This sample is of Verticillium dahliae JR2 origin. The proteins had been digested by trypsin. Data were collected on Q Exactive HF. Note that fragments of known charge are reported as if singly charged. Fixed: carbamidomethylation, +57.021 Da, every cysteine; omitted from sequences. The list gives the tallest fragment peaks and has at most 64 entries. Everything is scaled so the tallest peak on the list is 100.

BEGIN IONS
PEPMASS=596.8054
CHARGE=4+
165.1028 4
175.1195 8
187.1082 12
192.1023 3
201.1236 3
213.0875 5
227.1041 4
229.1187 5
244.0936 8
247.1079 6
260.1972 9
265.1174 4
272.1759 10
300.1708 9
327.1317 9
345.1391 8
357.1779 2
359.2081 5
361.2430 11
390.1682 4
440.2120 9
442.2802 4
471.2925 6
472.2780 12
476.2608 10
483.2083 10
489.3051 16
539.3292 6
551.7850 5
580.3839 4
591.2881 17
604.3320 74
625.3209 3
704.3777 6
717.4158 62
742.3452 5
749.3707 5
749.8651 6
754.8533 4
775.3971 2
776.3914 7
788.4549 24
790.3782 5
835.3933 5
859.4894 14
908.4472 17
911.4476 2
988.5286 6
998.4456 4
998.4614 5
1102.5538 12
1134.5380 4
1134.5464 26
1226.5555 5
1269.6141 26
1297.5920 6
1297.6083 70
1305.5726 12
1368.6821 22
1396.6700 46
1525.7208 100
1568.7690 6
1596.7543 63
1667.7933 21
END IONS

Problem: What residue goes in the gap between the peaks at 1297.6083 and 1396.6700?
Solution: It works out to 99.0617, which fits valine (V) (residue mass 99.0684).

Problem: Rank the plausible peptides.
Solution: LWNNSHRPEYVEAALDQTLK
How sure: 99%

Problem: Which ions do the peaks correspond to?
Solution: [(201.1236, "int(VE-CO)"), (227.1041, "int(PE)"), (229.1187, "int(VE)"), (244.0936, "int(DQ)"), (260.1972, "y2"), (272.1759, "a2"), (300.1708, "b2"), (327.1317, "int(DQT-H2O)"), (345.1391, "int(DQT)"), (357.1779, "int(LDQ)"), (359.2081, "y6++"), (361.2430, "y3"), (390.1682, "int(PEY)"), (471.2925, "y4-H2O"), (472.2780, "y4-NH3"), (489.3051, "y4"), (604.3320, "y5"), (717.4158, "y6"), (754.8533, "b12-NH3++"), (788.4549, "y7"), (859.4894, "y8"), (908.4472, "b7"), (988.5286, "y9"), (1134.5464, "b9"), (1269.6141, "a10"), (1297.6083, "b10"), (1368.6821, "a11"), (1396.6700, "b11"), (1525.7208, "b12"), (1568.7690, "a13"), (1596.7543, "b13"), (1667.7933, "b14")]

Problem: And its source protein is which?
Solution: NADP-dependent oxidoreductase domain-containing protein (VDGE_30692, A0A444RKT9), residues 82 to 101; it is shared, with other genes numbering 1.

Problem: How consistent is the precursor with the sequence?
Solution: +0.2 ppm, based on a calculated m/z of 596.8053.